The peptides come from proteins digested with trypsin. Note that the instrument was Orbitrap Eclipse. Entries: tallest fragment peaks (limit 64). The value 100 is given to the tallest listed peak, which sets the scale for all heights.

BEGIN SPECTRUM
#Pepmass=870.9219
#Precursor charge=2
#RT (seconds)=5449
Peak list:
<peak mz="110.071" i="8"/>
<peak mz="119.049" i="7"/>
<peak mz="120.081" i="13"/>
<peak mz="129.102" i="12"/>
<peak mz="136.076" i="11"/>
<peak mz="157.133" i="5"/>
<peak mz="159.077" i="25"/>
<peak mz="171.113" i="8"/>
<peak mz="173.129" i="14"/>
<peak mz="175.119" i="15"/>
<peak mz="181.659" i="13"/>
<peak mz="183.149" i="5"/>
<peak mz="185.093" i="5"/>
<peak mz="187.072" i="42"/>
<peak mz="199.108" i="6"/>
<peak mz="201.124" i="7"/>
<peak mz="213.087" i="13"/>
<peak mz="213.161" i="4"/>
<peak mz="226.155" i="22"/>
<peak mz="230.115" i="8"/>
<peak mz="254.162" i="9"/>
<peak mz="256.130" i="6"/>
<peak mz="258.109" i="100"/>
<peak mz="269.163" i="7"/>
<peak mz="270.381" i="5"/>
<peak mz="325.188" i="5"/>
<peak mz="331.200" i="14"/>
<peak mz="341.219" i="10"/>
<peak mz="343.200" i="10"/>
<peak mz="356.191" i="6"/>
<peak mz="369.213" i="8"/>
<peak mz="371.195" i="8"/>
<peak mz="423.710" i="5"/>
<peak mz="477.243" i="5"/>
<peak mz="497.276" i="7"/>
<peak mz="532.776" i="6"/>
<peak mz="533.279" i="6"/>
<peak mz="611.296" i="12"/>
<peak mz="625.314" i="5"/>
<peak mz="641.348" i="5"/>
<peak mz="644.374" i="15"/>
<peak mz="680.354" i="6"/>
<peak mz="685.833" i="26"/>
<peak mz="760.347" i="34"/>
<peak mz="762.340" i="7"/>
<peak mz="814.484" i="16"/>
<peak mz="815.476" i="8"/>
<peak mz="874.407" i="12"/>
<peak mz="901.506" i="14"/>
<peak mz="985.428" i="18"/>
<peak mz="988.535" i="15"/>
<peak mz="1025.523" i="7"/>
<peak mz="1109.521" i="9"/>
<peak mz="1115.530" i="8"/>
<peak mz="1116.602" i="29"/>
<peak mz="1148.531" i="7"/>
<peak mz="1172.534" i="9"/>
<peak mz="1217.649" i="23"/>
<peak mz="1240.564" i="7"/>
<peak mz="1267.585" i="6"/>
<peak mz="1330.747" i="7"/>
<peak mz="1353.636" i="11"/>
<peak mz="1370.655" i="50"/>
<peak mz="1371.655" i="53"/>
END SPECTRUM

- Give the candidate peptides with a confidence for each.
  DAAIPTGIQNPC(cam)FSHI, very strong, 99%

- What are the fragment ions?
  b3 (258.11); y12+i (1371.66); y12 (1370.66); b2 (187.07); y6 (760.35); y12^2 (685.83); a2 (159.08); y8-NH3 (985.43); Imm-F (120.08); y12-NH3 (1353.64); a4 (343.20); b4 (371.20); y9 (1115.53); int. IPTG (369.21); int. GI (171.11); Imm-H (110.07); a3 (230.12); y2 (269.16); int. PTGIQ (497.28); int. PT (199.11); int. PTG (256.13); y3 (356.19)

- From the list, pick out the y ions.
  y2, y3, y6, y9 and y12.